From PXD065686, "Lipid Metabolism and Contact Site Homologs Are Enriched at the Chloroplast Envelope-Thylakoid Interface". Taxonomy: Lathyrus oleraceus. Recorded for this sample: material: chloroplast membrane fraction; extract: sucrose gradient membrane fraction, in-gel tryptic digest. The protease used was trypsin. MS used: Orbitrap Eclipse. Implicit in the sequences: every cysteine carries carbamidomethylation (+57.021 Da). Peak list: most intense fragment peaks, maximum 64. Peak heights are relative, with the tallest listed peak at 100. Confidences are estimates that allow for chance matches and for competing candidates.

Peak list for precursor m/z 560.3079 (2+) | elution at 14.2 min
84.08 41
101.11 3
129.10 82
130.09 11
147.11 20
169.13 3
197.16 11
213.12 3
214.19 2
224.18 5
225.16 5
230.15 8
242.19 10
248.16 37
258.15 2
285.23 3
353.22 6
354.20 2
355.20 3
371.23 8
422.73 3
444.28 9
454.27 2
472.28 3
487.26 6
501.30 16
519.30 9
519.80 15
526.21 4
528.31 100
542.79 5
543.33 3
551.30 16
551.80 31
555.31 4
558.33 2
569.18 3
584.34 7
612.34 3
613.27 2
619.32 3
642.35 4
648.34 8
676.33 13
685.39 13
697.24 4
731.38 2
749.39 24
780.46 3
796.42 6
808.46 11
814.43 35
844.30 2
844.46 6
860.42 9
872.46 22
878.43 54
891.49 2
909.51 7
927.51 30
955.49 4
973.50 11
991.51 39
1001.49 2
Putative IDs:
1) KLETM[+15.9949]GPVTK (high)
Mods: oxidation on M5 | Theoretical neutral mass: 1118.6005 Da | Intensity explained: 89% | Cleavages seen: 8 of 9 | Residues whose order the peaks leave open: P7-V8
Fragment assignments:
  84.08 Imm-K-NH3
  101.11 a1
  129.10 y1-H2O
  130.09 y1-NH3
  147.11 y1
  214.19 a2
  224.18 b2-H2O
  225.16 b2-NH3
  230.15 y2-H2O
  242.19 b2
  248.16 y2
  353.22 b3-H2O
  354.20 b3-NH3
  355.20 internal GPVT
  371.23 b3
  444.28 y4
  454.27 b4-H2O
  472.28 b4
  487.26 b9++
  501.30 y5
  528.31 parent-CH4SO++
  551.30 parent-H2O++
  551.80 parent-NH3++
  555.31 b5-CH4SO
  584.34 y6-CH4SO
  612.34 b6-CH4SO
  619.32 b5
  648.34 y6
  676.33 b6
  685.39 y7-CH4SO
  731.38 y7-H2O
  749.39 y7
  808.46 b8-CH4SO
  814.43 y8-CH4SO
  844.46 a8
  860.42 y8-H2O
  872.46 b8
  878.43 y8
  909.51 b9-CH4SO
  927.51 y9-CH4SO
  955.49 b9-H2O
  973.50 b9
  991.51 y9